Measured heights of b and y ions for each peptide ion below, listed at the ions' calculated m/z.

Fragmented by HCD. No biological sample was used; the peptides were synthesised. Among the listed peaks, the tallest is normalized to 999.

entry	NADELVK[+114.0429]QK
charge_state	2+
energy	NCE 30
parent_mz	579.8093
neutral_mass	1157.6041
"mass/charge","Abund","Annotation"
"147.113","340","y1"
"186.087","649","b2"
"301.114","699","b3"
"430.157","380","b4"
"517.309","979","y3"
"522.788","340","y8 2+"
"616.378","999","y4"
"729.462","549","y5"
"858.504","579","y6"
"973.531","919","y7"
//

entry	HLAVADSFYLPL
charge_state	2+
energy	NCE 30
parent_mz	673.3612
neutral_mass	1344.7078
"mass/charge","Abund","Annotation"
"229.155","999","y2"
"251.150","30","b2"
"322.187","20","b3"
"342.239","50","y3"
"421.256","30","b4"
"492.293","30","b5"
"607.320","30","b6"
"694.352","40","b7"
"841.420","140","b8"
"1004.484","250","b9"
"1117.568","220","b10"
//

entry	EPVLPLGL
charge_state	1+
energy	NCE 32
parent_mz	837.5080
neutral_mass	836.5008
"mass/charge","Abund","Annotation"
"227.103","20","b2"
"302.207","70","y3"
"326.171","170","b3"
"399.260","999","y4"
"439.255","200","b4"
"512.344","190","y5"
"536.308","30","b5"
"649.392","30","b6"
"706.413","30","b7"
//

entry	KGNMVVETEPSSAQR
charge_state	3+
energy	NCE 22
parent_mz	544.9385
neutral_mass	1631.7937
"mass/charge","Abund","Annotation"
"315.176","16","b6 2+"
"323.169","919","y6 2+"
"374.215","32","y3"
"379.697","48","b7 2+"
"430.221","63","b8 2+"
"431.207","32","b4"
"438.215","16","y8 2+"
"461.247","63","y4"
"494.742","48","b9 2+"
"530.276","111","b5"
"548.279","95","y5"
"629.344","143","b6"
"645.331","999","y6"
"758.387","174","b7"
"774.374","48","y7"
"859.434","127","b8"
"875.422","32","y8"
"988.477","317","b9"
//

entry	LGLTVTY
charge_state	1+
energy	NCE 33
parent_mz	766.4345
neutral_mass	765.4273
"mass/charge","Abund","Annotation"
"171.113","220","b2"
"182.081","140","y1"
"283.129","559","y2"
"284.197","250","b3"
"382.197","70","y3"
"385.245","999","b4"
"484.313","240","b5"
"585.361","90","b6"
//

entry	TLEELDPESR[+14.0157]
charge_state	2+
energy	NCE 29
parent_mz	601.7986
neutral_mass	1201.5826
"mass/charge","Abund","Annotation"
"189.135","20","y1"
"215.139","450","b2"
"276.167","50","y2"
"344.182","140","b3"
"473.224","130","b4"
"502.262","999","y4"
"551.275","10","y9 2+"
"586.308","20","b5"
"617.289","440","y5"
"701.335","20","b6"
"730.373","370","y6"
"859.416","410","y7"
"988.458","869","y8"
//

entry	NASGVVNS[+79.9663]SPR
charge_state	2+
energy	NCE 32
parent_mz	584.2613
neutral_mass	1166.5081
"mass/charge","Abund","Annotation"
"175.119","180","y1"
"186.087","809","b2"
"272.172","999","y2"
"273.119","100","b3"
"330.141","170","b4"
"429.209","140","b5"
"526.202","60","y4"
"640.245","470","y5"
"739.313","889","y6"
"838.382","140","y7"
"895.403","599","y8"
"982.435","699","y9"
//